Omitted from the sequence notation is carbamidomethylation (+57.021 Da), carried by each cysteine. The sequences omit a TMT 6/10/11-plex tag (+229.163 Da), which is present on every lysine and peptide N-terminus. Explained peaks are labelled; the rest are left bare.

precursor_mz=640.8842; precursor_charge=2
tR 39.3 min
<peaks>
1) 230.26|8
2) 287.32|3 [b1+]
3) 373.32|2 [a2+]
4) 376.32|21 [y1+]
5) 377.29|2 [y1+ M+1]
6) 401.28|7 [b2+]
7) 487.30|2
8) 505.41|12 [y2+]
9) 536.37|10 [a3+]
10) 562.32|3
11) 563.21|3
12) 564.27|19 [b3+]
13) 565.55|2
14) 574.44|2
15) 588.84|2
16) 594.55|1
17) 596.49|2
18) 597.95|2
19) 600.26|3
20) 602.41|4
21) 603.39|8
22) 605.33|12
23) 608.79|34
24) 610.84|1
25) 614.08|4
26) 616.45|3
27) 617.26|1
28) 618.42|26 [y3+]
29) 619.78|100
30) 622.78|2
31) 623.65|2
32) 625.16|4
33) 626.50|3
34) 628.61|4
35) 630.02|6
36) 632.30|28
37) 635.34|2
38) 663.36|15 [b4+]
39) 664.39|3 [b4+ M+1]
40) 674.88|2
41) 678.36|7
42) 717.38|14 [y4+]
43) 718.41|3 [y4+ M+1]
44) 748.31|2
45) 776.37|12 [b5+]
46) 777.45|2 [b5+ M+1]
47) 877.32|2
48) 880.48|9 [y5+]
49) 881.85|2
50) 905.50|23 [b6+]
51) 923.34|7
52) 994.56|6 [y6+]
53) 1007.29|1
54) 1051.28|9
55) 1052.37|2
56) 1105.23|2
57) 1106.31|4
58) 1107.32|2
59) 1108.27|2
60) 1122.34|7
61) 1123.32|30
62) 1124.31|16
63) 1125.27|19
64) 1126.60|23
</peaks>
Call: GNYVLEK
Certainty: 99%
Runners-up: -
Modified residues: only the fixed ones; Molecular formula: C53[13C]8H99N11[15N]2O16; Intensity explained: 33%; Bonds covered: 6 of 6; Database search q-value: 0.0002; Precursor neutral mass: 1279.754 Da; Stretches of unproven order: none

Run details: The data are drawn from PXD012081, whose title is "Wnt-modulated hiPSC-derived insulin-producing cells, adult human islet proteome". The sample analysed here came from Homo sapiens. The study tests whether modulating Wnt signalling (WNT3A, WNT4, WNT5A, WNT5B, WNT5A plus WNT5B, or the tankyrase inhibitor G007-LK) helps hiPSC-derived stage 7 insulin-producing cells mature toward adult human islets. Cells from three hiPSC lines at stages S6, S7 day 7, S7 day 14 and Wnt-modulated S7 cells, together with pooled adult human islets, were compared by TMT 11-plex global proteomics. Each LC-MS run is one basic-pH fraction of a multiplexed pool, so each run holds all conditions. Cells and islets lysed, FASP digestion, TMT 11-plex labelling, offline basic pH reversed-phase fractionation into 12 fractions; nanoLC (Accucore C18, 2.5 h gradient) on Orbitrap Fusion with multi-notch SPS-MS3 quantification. Experimental condition: run type: fraction series; material: hiPSC-derived pancreatic endocrine cells and adult pancreatic islets (mixed in TMT pool); extract: basic pH reversed-phase peptide fraction. Enzyme used for proteolysis: trypsin. Mass spectrometer: Orbitrap Fusion. Fragmentation method: CID. Fragments were measured at unit resolution, so match them within 0.5 m/z.